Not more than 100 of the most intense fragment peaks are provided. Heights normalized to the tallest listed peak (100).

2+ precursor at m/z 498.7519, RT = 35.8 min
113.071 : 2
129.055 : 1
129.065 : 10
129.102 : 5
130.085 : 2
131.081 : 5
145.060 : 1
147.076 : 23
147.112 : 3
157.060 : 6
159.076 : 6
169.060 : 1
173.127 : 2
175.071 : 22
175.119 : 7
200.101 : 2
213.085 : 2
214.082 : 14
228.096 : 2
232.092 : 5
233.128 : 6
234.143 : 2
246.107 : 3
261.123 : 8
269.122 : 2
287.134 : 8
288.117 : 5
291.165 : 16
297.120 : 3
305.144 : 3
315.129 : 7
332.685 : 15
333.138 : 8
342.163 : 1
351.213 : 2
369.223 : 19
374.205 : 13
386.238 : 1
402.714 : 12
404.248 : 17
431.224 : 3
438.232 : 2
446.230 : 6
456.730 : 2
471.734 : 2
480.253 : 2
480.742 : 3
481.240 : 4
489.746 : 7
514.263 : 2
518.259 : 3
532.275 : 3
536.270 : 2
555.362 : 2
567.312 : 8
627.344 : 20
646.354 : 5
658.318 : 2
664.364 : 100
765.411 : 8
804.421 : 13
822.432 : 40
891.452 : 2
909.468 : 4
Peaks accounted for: y1 +K 147.112, y2 +S 234.143, y3 +G 291.165, y4 +L 404.248, y5 +Y 567.312, y6 +P 664.364, y6^2+ 332.685, y7 +T 765.411, y8 +G 822.432, y9 +S 909.468, b2 +SS 175.071, b3 +G 232.092, b4 +T 333.138, y1-H2O 129.102, y1-NH3 130.085, y4-H2O 386.238, y6-H2O 646.354, y7-H2O^2+ 374.205, y8-H2O 804.421, y8-H2O^2+ 402.714, y9-H2O 891.452, y9-H2O^2+ 446.230, b2-H2O 157.060, b3-H2O 214.082, b4-H2O 315.129, a2 147.076, a4 305.144, prec-H2O^2+ 489.746, internal GT-CO 131.081, internal SG 145.060, internal GT 159.076, internal SGT-H2O 228.096, internal PY-CO 233.128, internal SGT 246.107, internal PY 261.123, internal PYLG 431.224, internal PYLGS 518.259
Sequence: SSGTPYLGSK
Est. probability: 99%
Formula: C43H69N11O16
Calculated mass: 995.4924 Da
Precursor error: -3.1 ppm
Precursor neutral mass: 995.489 Da

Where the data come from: Organism of origin: Homo sapiens. Fragmentation technique: HCD.